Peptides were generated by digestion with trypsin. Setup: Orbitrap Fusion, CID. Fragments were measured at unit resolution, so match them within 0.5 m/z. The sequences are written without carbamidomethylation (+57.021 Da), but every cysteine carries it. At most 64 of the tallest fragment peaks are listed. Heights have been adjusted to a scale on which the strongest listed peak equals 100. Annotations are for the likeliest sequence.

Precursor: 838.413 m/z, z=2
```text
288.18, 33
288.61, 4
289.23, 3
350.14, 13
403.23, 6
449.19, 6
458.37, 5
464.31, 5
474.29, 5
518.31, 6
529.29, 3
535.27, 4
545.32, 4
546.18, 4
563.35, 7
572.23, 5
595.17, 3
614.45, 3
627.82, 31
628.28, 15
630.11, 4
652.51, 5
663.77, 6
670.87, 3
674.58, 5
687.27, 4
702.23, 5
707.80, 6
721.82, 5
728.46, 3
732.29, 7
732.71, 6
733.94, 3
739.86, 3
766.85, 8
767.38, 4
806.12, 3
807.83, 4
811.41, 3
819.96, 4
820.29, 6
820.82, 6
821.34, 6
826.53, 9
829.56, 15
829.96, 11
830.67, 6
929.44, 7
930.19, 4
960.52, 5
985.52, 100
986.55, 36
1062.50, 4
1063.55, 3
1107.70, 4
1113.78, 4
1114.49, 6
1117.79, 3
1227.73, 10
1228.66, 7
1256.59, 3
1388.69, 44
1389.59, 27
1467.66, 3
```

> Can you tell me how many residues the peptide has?
Residue count: 15.

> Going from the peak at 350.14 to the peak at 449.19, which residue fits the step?
The spacing of 99.05 matches valine (V), whose residue mass is 99.07.

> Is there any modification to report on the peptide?
No, there is none to report.

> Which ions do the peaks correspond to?
985.52 y9
1388.69 b13
986.55 y9 isotope
288.18 y2
1389.59 b13 isotope
628.28 b12-18^2+
829.56 p-18^2+
350.14 b3
1227.73 y11
563.35 b5
1228.66 y11 isotope
403.23 y3
449.19 b4
474.29 y4
546.18 b5-17
545.32 b5-18
535.27 a5
1256.59 b12-17
614.45 y11^2+

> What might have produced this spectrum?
{"SFDVNKPGEEVADLR": "firm, 99%"}

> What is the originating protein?
protein-synthesizing GTPase (AB1Y20_012832, A0AB34ILW7), residues 251 to 265.

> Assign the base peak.
m/z 985.52: y9, the last 9 residues (PGEEVADLR), charge 1+.

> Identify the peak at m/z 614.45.
It is y11^2+ at m/z 614.45: the last 11 residues (NKPGEEVADLR), charge 2+.